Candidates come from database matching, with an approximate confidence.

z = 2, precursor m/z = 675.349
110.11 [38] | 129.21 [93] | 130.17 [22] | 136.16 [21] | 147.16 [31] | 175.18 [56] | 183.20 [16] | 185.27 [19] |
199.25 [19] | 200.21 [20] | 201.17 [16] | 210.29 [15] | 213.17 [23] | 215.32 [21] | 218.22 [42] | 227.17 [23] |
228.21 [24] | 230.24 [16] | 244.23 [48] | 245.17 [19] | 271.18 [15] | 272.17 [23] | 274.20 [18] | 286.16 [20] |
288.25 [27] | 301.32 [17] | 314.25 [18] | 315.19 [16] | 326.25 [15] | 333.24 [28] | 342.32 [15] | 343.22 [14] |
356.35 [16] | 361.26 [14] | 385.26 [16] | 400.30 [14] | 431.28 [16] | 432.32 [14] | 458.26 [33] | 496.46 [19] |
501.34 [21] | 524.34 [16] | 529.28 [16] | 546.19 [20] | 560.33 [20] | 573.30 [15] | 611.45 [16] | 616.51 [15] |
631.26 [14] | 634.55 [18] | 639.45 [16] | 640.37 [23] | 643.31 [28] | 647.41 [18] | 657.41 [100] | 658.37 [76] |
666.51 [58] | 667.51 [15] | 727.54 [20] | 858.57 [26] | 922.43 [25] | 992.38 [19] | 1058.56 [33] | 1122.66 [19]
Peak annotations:
y1 +R	175.18
y2 +P	272.17
y4 +SV	458.26
y5 +D	573.30
y8 +M(ox)AM	922.43
y10 +TV	1122.66
y11 2+ +V	611.45
b2 +KV	228.21
a2	200.21
a3	301.32
a4	400.30
parent-H2O 2+	666.51
Sequences that fit: {"KVTVM(ox)AMDSVPR": 0.85, "KVTVMAM(ox)DSVPR": 0.10}
The fragments leave the site open.
Modifications: oxidation on M5
Theoretical neutral mass: 1348.6843 Da
Cleavages seen: 7 of 11
Measured neutral mass: 1348.683 Da
Order not fixed by the main ion series: T3-V4, M5-M7, S9-V10

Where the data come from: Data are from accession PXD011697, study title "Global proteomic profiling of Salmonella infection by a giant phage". Sample details: organism: Salmonella enterica serovar Typhimurium; material: cells; medium: M9CA medium with glucose. The proteins were cleaved with trypsin. Instrument used: Orbitrap Fusion Lumos. Expect fragment mass errors of up to 0.5 m/z.